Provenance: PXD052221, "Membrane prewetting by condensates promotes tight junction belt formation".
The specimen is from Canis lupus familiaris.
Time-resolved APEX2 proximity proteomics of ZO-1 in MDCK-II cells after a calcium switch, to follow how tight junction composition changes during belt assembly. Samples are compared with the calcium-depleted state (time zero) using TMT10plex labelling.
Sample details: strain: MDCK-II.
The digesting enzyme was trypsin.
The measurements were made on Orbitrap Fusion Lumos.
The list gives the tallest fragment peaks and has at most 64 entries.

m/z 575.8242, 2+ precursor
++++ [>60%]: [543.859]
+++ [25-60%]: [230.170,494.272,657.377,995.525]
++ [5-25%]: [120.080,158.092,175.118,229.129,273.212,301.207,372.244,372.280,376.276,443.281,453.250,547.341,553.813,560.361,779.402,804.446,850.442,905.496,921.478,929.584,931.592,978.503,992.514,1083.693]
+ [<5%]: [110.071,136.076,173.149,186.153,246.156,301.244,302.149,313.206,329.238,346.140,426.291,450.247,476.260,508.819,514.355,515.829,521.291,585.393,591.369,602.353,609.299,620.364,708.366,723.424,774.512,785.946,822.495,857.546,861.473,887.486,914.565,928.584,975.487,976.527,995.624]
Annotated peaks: b_5 657.377; y_4 494.272; intact tag 230.170; b_3 443.281; y_1 175.118; b_2 372.244; b_6 804.446; b_1 301.207; a_1 273.212; y_8 850.442; immonium F 120.080; y_2-17 229.129; y_1-17 158.092; y_7 779.402; b_7 905.496; b_8 976.527; y_5 609.299; y_4-18 476.260; b_7-18 887.486; y_2 246.156; y_6 708.366
Best hit: [TMT6plex]-AAAVDFTAR (confident)
Modified residues: a TMT 6/10/11-plex tag on the N-terminus | Monoisotopic mass: 1149.6345 Da | Error: -0.6 ppm | Bonds covered: 8 of 8 | Stretches of unproven order: none